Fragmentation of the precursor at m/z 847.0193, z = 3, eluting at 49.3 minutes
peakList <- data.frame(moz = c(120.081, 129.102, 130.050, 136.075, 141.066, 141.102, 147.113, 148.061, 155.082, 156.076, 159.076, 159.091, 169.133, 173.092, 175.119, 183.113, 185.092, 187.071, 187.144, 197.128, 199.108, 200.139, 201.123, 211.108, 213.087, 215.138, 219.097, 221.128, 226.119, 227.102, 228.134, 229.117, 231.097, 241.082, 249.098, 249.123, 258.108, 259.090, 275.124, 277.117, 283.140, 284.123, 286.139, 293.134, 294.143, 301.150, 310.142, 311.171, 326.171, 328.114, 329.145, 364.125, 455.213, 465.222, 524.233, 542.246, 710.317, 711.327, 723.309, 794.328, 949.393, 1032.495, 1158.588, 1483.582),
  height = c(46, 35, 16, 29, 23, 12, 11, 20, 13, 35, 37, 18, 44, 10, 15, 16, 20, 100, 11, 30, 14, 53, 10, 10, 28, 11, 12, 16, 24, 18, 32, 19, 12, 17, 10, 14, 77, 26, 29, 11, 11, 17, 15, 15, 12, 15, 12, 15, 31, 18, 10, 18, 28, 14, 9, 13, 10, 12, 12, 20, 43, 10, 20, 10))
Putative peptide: GEAAPVEESWFEEEPEEETAHH 90%
Modified residues: none; Formula: C110H151N27O43; Precursor mass error: -3.9 ppm; Intensity explained: 39%; Backbone bonds with an ion: 9 of 21; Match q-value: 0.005; Specificity: one end was not made by the enzyme; Order taken from the database: G1-E2, P5-W10, F11-E14, P15-E16, T19-A20
Fragment assignments: 187.071 [b2] | 258.108 [b3] | 120.081 [imm. F] | 949.393 [y8] | 159.076 [a2] | 156.076 [y1] | 326.171 [int PVE] | 275.124 [y2-H2O] | 455.213 [int PVEE] | 159.091 [imm. W] | 293.134 [y2] | 301.150 [a4] | 465.222 [y4] | 542.246 [int PVEES] | 723.309 [y6] | 329.145 [b4] | 1483.582 [y12]

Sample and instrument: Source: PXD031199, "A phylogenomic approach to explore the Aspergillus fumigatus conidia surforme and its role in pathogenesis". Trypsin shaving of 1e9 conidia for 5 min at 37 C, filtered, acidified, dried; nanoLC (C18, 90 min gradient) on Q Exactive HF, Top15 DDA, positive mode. Proteins were subjected to digestion with trypsin. Acquired on Q Exactive HF.